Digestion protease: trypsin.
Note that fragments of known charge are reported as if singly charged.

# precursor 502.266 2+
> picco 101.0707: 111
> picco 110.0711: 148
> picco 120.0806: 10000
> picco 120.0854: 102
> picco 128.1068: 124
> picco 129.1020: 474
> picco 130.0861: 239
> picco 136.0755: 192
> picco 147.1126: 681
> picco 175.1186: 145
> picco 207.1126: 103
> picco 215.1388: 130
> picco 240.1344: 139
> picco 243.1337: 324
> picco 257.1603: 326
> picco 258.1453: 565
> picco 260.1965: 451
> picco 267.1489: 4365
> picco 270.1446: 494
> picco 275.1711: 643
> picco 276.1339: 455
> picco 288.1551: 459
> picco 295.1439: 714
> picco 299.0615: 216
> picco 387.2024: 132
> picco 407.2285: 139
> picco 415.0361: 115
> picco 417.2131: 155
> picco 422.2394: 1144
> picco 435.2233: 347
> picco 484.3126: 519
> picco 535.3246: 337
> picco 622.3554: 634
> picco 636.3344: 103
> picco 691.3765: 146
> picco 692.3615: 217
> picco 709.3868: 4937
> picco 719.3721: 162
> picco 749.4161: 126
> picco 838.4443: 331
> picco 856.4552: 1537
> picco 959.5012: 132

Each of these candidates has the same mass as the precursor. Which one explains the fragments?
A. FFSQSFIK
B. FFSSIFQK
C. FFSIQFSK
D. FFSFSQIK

The answer is B. Matched b and y ions by option: 6 for A, 8 for B, 5 for C and 6 for D.

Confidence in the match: 0.99
Peak assignments: imm. Q = 101.07, imm. F = 120.08, y1-H2O = 129.10, y1-NH3 = 130.09, y1 = 147.11, y2-H2O = 257.16, y2-NH3 = 258.15, a2 = 267.15, internal SSI-H2O = 270.14, y2 = 275.17, internal FQ = 276.13, internal SSI = 288.16, b2 = 295.14, y3 = 422.24, internal FSSI = 435.22, y4 = 535.32, y5 = 622.36, y6-H2O = 691.38, y6-NH3 = 692.36, y6 = 709.39, y7-H2O = 838.44, y7 = 856.46